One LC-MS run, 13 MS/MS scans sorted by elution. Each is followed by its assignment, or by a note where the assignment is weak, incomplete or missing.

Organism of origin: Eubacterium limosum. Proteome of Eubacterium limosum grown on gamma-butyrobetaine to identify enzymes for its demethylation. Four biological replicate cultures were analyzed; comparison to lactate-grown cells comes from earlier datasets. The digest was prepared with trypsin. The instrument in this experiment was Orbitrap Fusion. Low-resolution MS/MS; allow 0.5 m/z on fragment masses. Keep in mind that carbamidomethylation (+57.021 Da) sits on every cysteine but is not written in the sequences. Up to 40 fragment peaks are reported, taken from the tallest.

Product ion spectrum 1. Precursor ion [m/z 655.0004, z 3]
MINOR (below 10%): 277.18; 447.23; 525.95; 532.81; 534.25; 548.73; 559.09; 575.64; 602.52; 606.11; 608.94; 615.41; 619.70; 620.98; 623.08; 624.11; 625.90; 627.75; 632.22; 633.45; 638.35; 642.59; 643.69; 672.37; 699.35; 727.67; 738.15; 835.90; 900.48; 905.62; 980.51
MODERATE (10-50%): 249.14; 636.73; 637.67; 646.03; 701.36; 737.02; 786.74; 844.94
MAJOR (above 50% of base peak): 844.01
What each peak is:
- y10 2+, 548.73
- y12 2+, 627.75
- y13 2+, 701.36
- y14 2+, 737.02
- y15 2+, 786.74
- y16 2+, 844.01
- b2, 277.18
- a2, 249.14
Proposed sequence: YIDVAFTGVDHVDLEAAK
Confidence: 0.90
Alternatives: none
Precursor mass error: +3.0 ppm

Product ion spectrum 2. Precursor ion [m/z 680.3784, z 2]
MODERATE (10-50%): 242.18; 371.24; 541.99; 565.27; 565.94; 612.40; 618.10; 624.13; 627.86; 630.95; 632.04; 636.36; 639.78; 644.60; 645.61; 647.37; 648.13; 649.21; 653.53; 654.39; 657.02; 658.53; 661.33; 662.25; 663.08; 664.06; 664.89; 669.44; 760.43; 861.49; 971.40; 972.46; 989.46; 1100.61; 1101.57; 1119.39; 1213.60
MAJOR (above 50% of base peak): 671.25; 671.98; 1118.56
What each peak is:
- y7, 760.43
- y8, 861.49
- y9, 989.46
- y10, 1118.56
- y11 2+, 624.13
- b2, 242.18
- b3, 371.24
- b10, 1100.61
- b11, 1213.60
- parent-H2O 2+, 671.25
- y10 isotope, 1119.39
Proposed sequence: LKEQTGTNVEIK
Confidence: 0.99
Alternatives: none
Precursor mass error: +1.3 ppm

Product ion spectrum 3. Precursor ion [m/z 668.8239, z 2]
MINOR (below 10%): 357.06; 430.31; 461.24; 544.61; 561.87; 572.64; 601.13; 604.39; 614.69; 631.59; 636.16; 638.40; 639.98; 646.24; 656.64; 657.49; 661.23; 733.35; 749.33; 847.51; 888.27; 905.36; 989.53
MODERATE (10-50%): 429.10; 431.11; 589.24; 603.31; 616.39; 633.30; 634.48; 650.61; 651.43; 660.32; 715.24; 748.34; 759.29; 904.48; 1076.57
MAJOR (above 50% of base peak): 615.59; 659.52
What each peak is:
- y4, 461.24
- y7, 748.34
- y8, 847.51
- y9, 904.48
- y11 2+, 561.87
- b6, 589.24
- parent-H2O 2+, 659.52
- y7 isotope, 749.33
- y9 isotope, 905.36
Proposed sequence: VDSMGVSEAQVSK
Confidence: 0.99
Alternatives: none
Precursor mass error: -0.6 ppm; Species: Eubacterium limosum

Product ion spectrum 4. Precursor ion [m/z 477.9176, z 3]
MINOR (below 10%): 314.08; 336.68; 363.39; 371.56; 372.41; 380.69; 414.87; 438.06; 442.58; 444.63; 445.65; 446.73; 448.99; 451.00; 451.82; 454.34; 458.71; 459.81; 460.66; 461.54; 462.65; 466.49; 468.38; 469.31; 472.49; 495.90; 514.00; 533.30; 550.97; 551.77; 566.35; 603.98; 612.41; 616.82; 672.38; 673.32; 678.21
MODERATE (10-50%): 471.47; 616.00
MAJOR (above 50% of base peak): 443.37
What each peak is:
- y6, 672.38
- y6 2+, 336.68
- y7 2+, 414.87
- y8 2+, 471.47
- y9 2+, 550.97
- y10 2+, 616.00
- b6 2+, 380.69
- y11-H2O 3+ or y11-NH3 3+, 443.37
- y6 isotope, 673.32
Proposed sequence: SNECLRPVSITR
Confidence: 0.99
Alternatives: none
Precursor mass error: +0.7 ppm; Species: Eubacterium limosum

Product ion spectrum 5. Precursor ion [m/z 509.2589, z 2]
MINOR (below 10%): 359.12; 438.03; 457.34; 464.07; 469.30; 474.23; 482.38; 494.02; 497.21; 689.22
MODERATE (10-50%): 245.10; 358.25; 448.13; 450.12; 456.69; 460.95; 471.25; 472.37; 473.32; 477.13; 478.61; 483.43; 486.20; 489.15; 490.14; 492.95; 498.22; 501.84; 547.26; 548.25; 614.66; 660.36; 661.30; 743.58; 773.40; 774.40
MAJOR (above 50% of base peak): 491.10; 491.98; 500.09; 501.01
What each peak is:
- y5, 547.26
- y6, 660.36
- y7, 773.40
- b2, 245.10
- b3, 358.25
- b4, 471.25
- parent-H2O 2+, 500.09
- b3 isotope, 359.12
- b4 isotope, 472.37
- y5 isotope, 548.25
- y7 isotope, 774.40
Proposed sequence: DELIAEAEK
Confidence: 0.90
Alternatives: none
Precursor mass error: +0.6 ppm

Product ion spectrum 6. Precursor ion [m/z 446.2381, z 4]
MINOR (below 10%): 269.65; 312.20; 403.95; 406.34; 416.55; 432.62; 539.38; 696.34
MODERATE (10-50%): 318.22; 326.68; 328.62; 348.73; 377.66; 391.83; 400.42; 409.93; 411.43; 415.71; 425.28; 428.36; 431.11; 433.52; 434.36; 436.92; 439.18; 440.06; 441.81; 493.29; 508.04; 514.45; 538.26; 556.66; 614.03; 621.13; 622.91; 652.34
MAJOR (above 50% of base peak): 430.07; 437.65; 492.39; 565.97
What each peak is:
- y3, 425.28
- y6, 696.34
- y7 2+, 406.34
- y9 2+, 492.39
- y10 2+, 565.97
- y11 2+, 622.91
- y11 3+, 415.71
- b4, 439.18
- b5, 538.26
- b5 2+, 269.65
- b6, 652.34
- b6 2+, 326.68
- b7 2+, 400.42
- y2 or a3, 312.20
- b5 isotope, 539.38
Proposed sequence: NKPVVNFTADDGVIHR
Confidence: 0.99
Alternatives: none
Precursor mass error: +0.7 ppm

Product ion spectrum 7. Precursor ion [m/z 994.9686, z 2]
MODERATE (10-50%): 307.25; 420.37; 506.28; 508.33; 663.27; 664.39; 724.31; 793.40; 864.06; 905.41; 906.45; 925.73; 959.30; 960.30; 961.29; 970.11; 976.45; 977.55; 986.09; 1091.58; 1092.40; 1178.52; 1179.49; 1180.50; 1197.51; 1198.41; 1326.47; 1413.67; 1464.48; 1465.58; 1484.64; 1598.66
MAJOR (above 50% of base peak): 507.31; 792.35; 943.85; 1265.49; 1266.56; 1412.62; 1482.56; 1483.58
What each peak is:
- y2, 307.25
- y3, 420.37
- y4, 507.31
- y6, 663.27
- y7, 792.35
- y8, 905.41
- y9, 976.45
- y10, 1091.58
- y11, 1178.52
- y12, 1265.49
- y13, 1412.62
- y14, 1483.58
- y15, 1598.66
- y17 2+, 864.06
- b5, 506.28
- b7, 724.31
- b12, 1197.51
- b13, 1326.47
- b15, 1482.56
- parent-H2O 2+, 986.09
- y4 isotope, 508.33
- y6 isotope, 664.39
- y7 isotope, 793.40
- y9 isotope, 977.55
- b12 isotope, 1198.41
- y12 isotope, 1266.56
- y13 isotope, 1413.67
- y14 isotope, 1484.64
Proposed sequence: YVGADAFSSDAIEGVSICK
Confidence: 0.99
Alternatives: none
Precursor mass error: +1.5 ppm; Species: Eubacterium limosum

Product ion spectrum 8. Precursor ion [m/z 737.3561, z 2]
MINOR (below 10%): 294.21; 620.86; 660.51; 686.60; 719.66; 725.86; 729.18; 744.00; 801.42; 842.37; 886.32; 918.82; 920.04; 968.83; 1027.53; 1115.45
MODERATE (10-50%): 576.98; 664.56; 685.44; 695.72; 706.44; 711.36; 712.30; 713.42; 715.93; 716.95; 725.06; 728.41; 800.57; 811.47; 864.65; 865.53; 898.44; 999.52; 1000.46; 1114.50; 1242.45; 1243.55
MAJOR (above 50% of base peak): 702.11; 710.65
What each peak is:
- y2, 294.21
- y6, 664.56
- y7, 811.47
- y8, 898.44
- y9, 1027.53
- y10, 1114.50
- y12, 1242.45
- y13 2+, 702.11
- parent-H2O 2+, 728.41
- y10 isotope, 1115.45
- y12 isotope, 1243.55
Proposed sequence: ACGASESFSALVFK
Confidence: 0.99
Alternatives: none
Precursor mass error: +0.5 ppm

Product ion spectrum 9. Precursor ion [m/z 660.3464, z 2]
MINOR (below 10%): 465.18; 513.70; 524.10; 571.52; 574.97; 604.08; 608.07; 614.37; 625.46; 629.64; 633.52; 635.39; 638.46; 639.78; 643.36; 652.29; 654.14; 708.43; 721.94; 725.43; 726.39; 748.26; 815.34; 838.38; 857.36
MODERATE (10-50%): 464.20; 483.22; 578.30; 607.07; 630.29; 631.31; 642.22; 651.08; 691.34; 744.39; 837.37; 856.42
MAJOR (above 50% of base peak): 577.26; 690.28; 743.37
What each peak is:
- y5, 464.20
- y6, 577.26
- y7, 690.28
- y8, 837.37
- b5, 483.22
- b6, 630.29
- b7, 743.37
- b8, 856.42
- b7-H2O, 725.43
- b7-NH3, 726.39
- y6 isotope, 578.30
- b6 isotope, 631.31
- y7 isotope, 691.34
- b7 isotope, 744.39
- y8 isotope, 838.38
- b8 isotope, 857.36
Proposed sequence: ASNPIFIITGSAE
Confidence: 0.90
Alternatives: none
Precursor mass error: +1.0 ppm

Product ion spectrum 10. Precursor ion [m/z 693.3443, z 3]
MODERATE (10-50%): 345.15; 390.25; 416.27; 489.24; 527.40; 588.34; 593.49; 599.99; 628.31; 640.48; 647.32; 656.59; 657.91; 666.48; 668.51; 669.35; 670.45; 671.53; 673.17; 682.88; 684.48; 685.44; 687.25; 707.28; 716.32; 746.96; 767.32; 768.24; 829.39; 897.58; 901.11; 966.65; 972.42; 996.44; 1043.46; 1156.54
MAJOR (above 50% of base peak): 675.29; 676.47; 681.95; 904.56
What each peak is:
- y5, 666.48
- y6, 767.32
- b6, 670.45
- b11 2+, 599.99
- b12 2+, 656.59
- b13 2+, 707.28
- b16 2+, 901.11
- b17 2+, 966.65
- b12-H2O 2+, 647.32
Proposed sequence: TPTEQLAEINTITQEMMK
Confidence: 0.60
Alternatives: none

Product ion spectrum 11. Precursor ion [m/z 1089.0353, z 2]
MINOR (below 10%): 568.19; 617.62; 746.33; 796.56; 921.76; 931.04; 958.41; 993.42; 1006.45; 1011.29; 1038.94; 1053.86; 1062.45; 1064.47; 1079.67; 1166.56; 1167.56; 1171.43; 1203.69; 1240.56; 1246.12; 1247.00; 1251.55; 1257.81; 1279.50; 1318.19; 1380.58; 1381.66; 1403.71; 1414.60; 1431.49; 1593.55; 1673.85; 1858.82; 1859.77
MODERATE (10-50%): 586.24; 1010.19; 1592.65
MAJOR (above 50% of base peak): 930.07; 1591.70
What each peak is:
- y6, 746.33
- y8, 1006.45
- y9, 1166.56
- y10, 1279.50
- y11, 1380.58
- y13, 1591.70
- y13 2+, 796.56
- y16, 1858.82
- y16 2+, 930.07
- y17 2+, 1010.19
- b6, 586.24
- b11, 1171.43
- b13, 1431.49
- b15, 1673.85
- b6-H2O, 568.19
- b10-H2O, 993.42
- b13-NH3, 1414.60
- a13, 1403.71
- y9 isotope, 1167.56
- y11 isotope, 1381.66
- y13 isotope, 1592.65
Proposed sequence: TGCPGLPNTLCFIELEVEK
Confidence: 0.99
Alternatives: none
Precursor mass error: +0.7 ppm

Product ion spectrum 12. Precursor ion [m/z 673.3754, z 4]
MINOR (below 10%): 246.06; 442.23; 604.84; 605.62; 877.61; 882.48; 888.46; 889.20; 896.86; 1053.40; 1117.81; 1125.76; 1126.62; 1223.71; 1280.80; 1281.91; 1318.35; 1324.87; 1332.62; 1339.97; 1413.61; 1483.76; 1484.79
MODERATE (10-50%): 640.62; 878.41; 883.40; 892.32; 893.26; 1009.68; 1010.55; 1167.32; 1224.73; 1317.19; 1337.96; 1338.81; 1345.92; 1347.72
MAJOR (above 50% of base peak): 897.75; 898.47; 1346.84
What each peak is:
- y10, 1224.73
- y17 3+, 640.62
- y20 2+, 1125.76
- b10, 1053.40
Proposed sequence: DLLVESDAPLDVQAWVLRPDVVIK
Confidence: 0.30
Alternatives: DLLVESDAPLDVQAWVLRPDVVLK 0.30
These differ only by I and L, which have the same mass.

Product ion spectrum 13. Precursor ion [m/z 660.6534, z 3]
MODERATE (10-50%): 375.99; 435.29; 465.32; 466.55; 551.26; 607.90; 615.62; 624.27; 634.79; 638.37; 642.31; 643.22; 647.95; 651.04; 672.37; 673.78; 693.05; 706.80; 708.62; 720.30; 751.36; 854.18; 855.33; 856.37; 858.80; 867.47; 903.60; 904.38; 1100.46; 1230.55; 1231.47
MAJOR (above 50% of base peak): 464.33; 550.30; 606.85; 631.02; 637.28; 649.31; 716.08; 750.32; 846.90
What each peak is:
- y3, 435.29
- y4, 550.30
- y5, 637.28
- y6, 750.32
- y10 2+, 631.02
- y15 2+, 867.47
- b6, 649.31
- b7, 720.30
- b11, 1230.55
- b11 2+, 615.62
- b12 2+, 672.37
- b13 2+, 716.08
- b15 2+, 846.90
- b16 2+, 903.60
- y12-H2O 2+, 693.05
- b11-H2O 2+, 606.85
- b13-H2O 2+, 706.80
- y6 2+ or b3, 375.99
- y4 isotope, 551.26
- y5 isotope, 638.37
- y6 isotope, 751.36
- b11 isotope, 1231.47
Proposed sequence: VFETTAAYDTMISDFLR
Confidence: 0.99
Alternatives: none
Precursor mass error: +1.9 ppm